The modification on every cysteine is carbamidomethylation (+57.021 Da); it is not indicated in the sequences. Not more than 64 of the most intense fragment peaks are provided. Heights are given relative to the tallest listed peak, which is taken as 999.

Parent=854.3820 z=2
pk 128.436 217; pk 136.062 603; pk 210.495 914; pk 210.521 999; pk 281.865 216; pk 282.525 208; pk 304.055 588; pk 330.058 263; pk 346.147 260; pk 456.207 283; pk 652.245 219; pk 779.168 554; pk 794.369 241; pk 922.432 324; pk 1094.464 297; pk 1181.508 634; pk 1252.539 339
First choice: APSAEASGDGAAGGGDVYR
Confidence in the match: low
Observed mass: 1706.749 Da
Fragment ions: 794.369 [y(8)+] | 922.432 [y(10)+] | 1094.464 [y(12)+] | 1181.508 [y(13)+] | 1252.539 [y(14)+] | 456.207 [b(5)+]

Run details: The material is from Toxoplasma gondii. The study characterizes a predicted protein phosphatase 2A complex (PP2A-2) and Daughter Cell Scaffold proteins needed for cytokinetic abscission in Toxoplasma gondii tachyzoites. Co-immunoprecipitation of epitope-tagged PP2A-A2 (myc) and PP2A-C2 (Ty) from conditional knockdown strains, with the parental DiCre strain as control, was analysed by mass spectrometry to find interacting partners, in one biological replicate; the soluble input fraction was also analysed. The peptides come from proteins digested with trypsin. Measurements were performed with Q Exactive HF as the instrument.